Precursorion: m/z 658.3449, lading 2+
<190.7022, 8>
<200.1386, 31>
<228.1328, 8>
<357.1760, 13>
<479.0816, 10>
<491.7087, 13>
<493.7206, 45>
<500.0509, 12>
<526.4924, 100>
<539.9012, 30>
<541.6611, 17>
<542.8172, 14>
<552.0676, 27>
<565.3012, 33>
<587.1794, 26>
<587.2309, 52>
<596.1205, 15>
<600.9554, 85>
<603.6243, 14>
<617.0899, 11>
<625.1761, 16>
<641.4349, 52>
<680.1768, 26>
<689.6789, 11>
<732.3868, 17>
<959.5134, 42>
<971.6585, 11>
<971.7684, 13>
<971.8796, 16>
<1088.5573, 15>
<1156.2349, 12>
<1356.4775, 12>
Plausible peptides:
* NLENLNETAVAK: strong
Molecular formula: C55H94N16O21 | Error: -2.0 ppm | Share of listed intensity explained: 16% | Bond coverage: 3 of 11 | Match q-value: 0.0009
Matched peaks: a(2) at 200.1386, b(2) at 228.1328, b(3) at 357.1760, y(7) at 732.3868, y(9) at 959.5134, y(10) at 1088.5573

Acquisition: The material is from Spironucleus salmonicida. The sample: extract: native anti-HA co-immunoprecipitation eluate. The enzyme used for digestion was trypsin. The spectra were recorded on Orbitrap Fusion Lumos.